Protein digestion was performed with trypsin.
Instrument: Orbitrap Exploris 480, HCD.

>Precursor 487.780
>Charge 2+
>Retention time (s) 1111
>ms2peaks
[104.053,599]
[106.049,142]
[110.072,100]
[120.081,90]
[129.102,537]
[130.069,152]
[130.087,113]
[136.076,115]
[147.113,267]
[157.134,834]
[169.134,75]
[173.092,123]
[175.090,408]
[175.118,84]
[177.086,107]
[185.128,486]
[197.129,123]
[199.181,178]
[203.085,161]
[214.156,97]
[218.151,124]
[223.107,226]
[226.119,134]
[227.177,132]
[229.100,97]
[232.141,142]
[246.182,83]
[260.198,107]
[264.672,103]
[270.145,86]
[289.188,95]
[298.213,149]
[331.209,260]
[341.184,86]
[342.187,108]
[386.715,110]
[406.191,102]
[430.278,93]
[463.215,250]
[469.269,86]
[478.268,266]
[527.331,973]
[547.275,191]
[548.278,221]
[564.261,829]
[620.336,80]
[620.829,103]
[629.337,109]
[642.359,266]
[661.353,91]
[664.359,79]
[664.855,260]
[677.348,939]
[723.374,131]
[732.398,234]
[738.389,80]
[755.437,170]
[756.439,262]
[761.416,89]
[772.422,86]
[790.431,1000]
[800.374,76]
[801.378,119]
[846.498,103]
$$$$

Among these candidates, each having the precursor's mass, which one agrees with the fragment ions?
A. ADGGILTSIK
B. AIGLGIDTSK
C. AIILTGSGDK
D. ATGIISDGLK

C
Matches (b and y ions) = 2 for A, 4 for B, 8 for C and 3 for D.

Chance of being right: 99%
Peak labels: 129.10 (y1-H2O), 130.09 (y1-NH3), 147.11 (y1), 157.13 (a2), 185.13 (b2), 223.11 (y5-H2O^2), 298.21 (b3), 386.72 (y8-H2O^2), 406.19 (y4), 463.22 (y5), 564.26 (y6), 677.35 (y7), 772.42 (y8-H2O), 790.43 (y8)
Probable co-eluting peptide: MAEENKLDPVVGR, charge 3, m/z 486.59; its peaks: 175.12 (y1), 203.09 (b2), 232.14 (y2), 331.21 (y3), 430.28 (y4), 527.33 (y5), 642.36 (y6), 755.44 (y7)